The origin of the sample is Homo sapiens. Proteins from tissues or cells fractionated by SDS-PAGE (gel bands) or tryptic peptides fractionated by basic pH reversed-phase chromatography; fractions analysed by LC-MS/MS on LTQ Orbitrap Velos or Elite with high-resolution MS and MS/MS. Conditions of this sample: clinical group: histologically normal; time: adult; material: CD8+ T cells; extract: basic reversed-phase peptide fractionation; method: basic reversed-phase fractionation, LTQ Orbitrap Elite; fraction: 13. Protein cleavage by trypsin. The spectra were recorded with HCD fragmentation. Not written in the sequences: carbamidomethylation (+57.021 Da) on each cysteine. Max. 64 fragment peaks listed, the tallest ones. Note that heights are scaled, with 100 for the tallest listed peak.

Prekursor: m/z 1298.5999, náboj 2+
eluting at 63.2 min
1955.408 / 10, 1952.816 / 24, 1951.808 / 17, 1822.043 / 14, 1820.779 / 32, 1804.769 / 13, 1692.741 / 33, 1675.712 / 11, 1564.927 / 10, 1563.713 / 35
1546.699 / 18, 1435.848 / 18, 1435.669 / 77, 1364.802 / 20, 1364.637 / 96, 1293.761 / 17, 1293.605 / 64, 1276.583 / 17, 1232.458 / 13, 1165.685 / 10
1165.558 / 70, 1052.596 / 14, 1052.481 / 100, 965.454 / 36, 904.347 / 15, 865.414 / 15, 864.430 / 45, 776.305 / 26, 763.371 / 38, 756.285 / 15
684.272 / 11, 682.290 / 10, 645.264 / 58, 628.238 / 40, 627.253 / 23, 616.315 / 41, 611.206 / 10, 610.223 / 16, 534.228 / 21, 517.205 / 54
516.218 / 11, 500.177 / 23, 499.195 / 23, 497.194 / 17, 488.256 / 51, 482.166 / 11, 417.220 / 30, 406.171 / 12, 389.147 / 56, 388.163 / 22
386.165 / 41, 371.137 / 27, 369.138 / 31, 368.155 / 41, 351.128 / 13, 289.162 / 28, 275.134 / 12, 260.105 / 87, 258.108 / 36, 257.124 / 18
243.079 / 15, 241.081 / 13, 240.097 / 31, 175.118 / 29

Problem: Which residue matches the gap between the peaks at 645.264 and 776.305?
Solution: Here the gap is 131.041, a match for methionine (M) with its residue mass of 131.040.

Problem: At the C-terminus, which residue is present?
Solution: Arginine [R].

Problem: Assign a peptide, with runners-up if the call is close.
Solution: MQEQQMQEQAAQLSTTFQAQNR, probability 0.99

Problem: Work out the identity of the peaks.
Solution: b2 at 260.105 | b5 at 645.264 | b3 at 389.147 | b4 at 517.205 | y4 at 488.256 | y7 at 864.430 | internal QEQ at 386.165 | internal QEQ-H2O at 368.155 | y5 at 616.315 | b5-NH3 at 628.238 | y3 at 417.220 | y1 at 175.118 | y2 at 289.162 | b3-H2O at 371.137 | b6 at 776.305 | b4-NH3 at 500.177 | b4-H2O at 499.195 | b5-H2O at 627.253 | internal QQM at 388.163 | b2-NH3 at 243.079 | internal QQMQ at 516.218

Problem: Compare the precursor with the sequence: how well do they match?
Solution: The error is +1.8 ppm relative to the theoretical m/z of 1298.5976.

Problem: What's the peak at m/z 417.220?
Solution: The signal at m/z 417.220 corresponds to y3, namely the last 3 residues (QNR), charge 1+.